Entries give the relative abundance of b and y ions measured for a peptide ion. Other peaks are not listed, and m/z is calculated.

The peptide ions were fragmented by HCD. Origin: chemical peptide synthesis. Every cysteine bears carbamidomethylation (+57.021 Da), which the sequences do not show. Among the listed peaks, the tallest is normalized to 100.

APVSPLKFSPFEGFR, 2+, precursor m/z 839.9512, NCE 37
169.097[37] b2
175.119[14] y1
268.166[15] b3
322.187[1] y2
355.198[22] b4
379.209[31] y3
452.250[3] b5
508.251[3] y4
557.788[13] y9²⁺
565.334[3] b6
614.330[1] y10²⁺
655.320[2] y5
662.856[9] y11²⁺
693.429[1] b7
706.372[15] y12²⁺
752.373[35] y6
804.433[8] y14²⁺
839.405[64] y7
927.530[1] b9
986.473[100] y8
1114.568[44] y9
1227.652[19] y10
1324.705[75] y11
1411.737[22] y12
1510.805[10] y13

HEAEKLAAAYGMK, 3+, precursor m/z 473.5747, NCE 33
147.113[54] y1
267.109[66] b2
278.153[15] y2
298.145[4] b5²⁺
335.175[38] y3
338.146[20] b3
354.687[32] b6²⁺
390.206[19] b7²⁺
412.720[2] y8²⁺
425.725[4] b8²⁺
467.188[53] b4
476.768[5] y9²⁺
498.238[39] y4
569.275[45] y5
576.808[3] y11²⁺
595.283[36] b5
640.312[71] y6
641.329[23] y12²⁺
708.367[2] b6
711.349[100] y7
779.405[2] b7
824.433[24] y8
1141.564[3] b11

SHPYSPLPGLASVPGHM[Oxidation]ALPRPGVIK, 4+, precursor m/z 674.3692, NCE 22
225.098[27] b2
335.153[4] b6²⁺
463.599[10] y13³⁺
468.732[4] b9²⁺
525.274[10] b10²⁺
549.312[2] y16³⁺
560.793[16] b11²⁺
572.246[2] b5
604.309[6] b12²⁺
638.365[33] y19³⁺
646.369[2] y12²⁺
653.843[4] b13²⁺
694.895[100] y13²⁺
744.429[6] y14²⁺
782.383[24] b7
787.945[16] y15²⁺
823.464[14] y16²⁺
824.126[37] y24³⁺
908.517[4] y18²⁺
936.457[4] b9
957.043[12] y19²⁺

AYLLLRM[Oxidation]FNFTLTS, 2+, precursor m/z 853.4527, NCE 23
207.098[77] y2
235.108[21] b2
320.182[20] y3
348.192[29] b3
421.229[21] y4
461.276[16] b4
568.298[12] y5
569.807[34] b9²⁺
574.360[14] b5
643.342[52] b10²⁺
679.860[14] y11²⁺
682.341[7] y6
693.866[100] b11²⁺
730.461[11] b6
736.403[11] y12²⁺
750.408[38] b12²⁺
800.931[96] b13²⁺
877.496[7] b7
1024.565[27] b8
1132.546[11] y9
1138.608[32] b9
1245.630[7] y10
1285.676[43] b10
1358.714[7] y11
1386.724[38] b11
1499.808[21] b12

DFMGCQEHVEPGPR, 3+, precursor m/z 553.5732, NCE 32
175.119[10] y1
263.103[37] b2
329.193[3] y3
396.212[9] y7²⁺
426.246[87] y4
460.733[2] y8²⁺
524.762[4] y9²⁺
555.289[31] y5
604.777[18] y10²⁺
633.288[100] y11²⁺
654.357[27] y6
698.808[81] y12²⁺
791.416[31] y7
920.458[17] y8
1048.517[10] y9

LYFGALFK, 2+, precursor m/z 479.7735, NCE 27
147.113[4] y1
277.155[25] b2
294.181[16] y2
341.700[4] y6²⁺
407.265[5] y3
478.302[3] y4
535.324[22] y5
552.282[2] b5
682.392[100] y6
845.456[23] y7

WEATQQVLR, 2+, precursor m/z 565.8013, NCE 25
175.119[9] y1
288.203[9] y2
316.129[43] b2
387.166[9] b3
387.271[6] y3
408.240[2] y7²⁺
472.762[1] y8²⁺
488.214[3] b4
515.330[11] y4
616.273[2] b5
643.389[14] y5
744.436[32] y6
815.473[100] y7
843.400[1] b7
944.516[29] y8

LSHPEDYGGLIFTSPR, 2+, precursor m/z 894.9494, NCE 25
175.119[5] y1
201.123[2] b2
272.172[4] y2
338.182[69] b3
359.204[3] y3
460.251[3] y4
564.278[4] b5
607.320[11] y5
679.305[12] b6
720.404[3] y6
726.362[24] y13²⁺
794.891[81] y14²⁺
838.407[12] y15²⁺
842.368[8] b7
890.509[3] y8
899.389[2] b8
947.531[11] y9
956.411[2] b9
1069.495[3] b10
1110.594[13] y10
1182.579[5] b11
1225.621[9] y11
1329.647[3] b12
1354.664[6] y12
1430.695[3] b13
1451.717[100] y13

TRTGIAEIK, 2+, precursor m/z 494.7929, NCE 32
147.113[35] y1
258.156[2] b2
260.197[36] y2
300.677[2] b6²⁺
365.198[3] b7²⁺
389.239[2] y3
460.277[2] y4
529.309[6] b5
600.346[16] b6
729.389[100] b7
731.430[4] y7
842.473[19] b8

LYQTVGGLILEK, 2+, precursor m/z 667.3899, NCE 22
147.113[6] y1
276.155[7] y2
277.155[27] b2
389.239[12] y3
405.213[26] b3
502.324[7] y4
506.261[15] b4
529.316[43] y10²⁺
605.329[22] b5
610.848[11] y11²⁺
615.408[2] y5
662.351[4] b6
672.429[15] y6
729.451[100] y7
828.519[28] y8
832.456[3] b8
929.567[54] y9
945.540[3] b9
1057.625[38] y10
1058.625[18] b10
1187.667[2] b11
1220.688[2] y11

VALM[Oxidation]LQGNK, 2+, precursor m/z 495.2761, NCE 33
147.113[56] y1
171.113[83] b2
261.156[14] y2
284.197[28] b3
318.177[57] y3
353.681[5] y6²⁺
410.223[30] y7²⁺
431.232[13] b4
445.742[5] y8²⁺
446.236[39] y4
544.316[5] b5
559.320[100] y5
706.355[88] y6
729.396[8] b7
819.439[72] y7
890.476[63] y8

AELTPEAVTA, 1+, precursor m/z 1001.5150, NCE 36
191.103[19] y2
201.087[100] b2
290.171[2] y3
314.171[27] b3
415.219[24] b4
512.271[4] b5
587.304[12] y6
641.314[2] b6
712.351[3] b7

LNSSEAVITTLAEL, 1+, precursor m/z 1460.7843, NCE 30
228.134[11] b2
315.166[7] b3
531.241[14] b5
602.278[41] b6
701.346[100] b7
814.430[46] b8
915.478[13] b9
1016.526[13] b10

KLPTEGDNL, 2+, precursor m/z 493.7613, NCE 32
132.102[100] y1
242.186[66] b2
246.145[23] y2
285.168[9] b5²⁺
339.239[14] b3
440.287[14] b4
569.329[23] b5
741.378[60] b7
745.336[43] y7
855.421[69] b8